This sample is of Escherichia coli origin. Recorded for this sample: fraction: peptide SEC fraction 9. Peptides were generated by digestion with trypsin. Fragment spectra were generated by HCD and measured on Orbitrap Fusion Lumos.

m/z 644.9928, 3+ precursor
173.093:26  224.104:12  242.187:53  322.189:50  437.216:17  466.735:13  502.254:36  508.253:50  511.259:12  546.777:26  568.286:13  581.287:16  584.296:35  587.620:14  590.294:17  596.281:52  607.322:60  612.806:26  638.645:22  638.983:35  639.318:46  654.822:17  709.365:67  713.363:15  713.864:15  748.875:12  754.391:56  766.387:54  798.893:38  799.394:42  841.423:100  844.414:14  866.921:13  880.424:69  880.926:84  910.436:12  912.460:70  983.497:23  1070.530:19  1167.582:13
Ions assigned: y2 (322.189), y3 (437.216), y4 (508.253), y5 (607.322), y6 (754.391), y7 (841.423), y8 (912.460), y9 (983.497), y10 (1070.530), y11 (1167.582), y11++ (584.296), y12++ (612.806), b6 (596.281), b7 (709.365), b8 (766.387), b11++ (511.259), b12++ (546.777), b13++ (590.294), b15++ (713.363), b16++ (748.875), b10-H2O++ (466.735), b11-H2O++ (502.254), b13-H2O++ (581.287), b14-H2O++ (654.822), a6 (568.286), parent-H2O+++ (638.983), parent-NH3+++ (639.318), b15++ isotope (713.864)
Matches:
1) SHNSGIIGPSAASFVADFR, confident
Molecular formula: C85H129N25O27
Calculated monoisotopic mass: 1931.9490 Da
Precursor error: +3.9 ppm
Bonds covered: 12 of 18
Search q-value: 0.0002
From protein: HTH-type transcriptional repressor CsqR (csqR, P32144)
Protein's organism: Escherichia coli
Observed mass: 1931.957 Da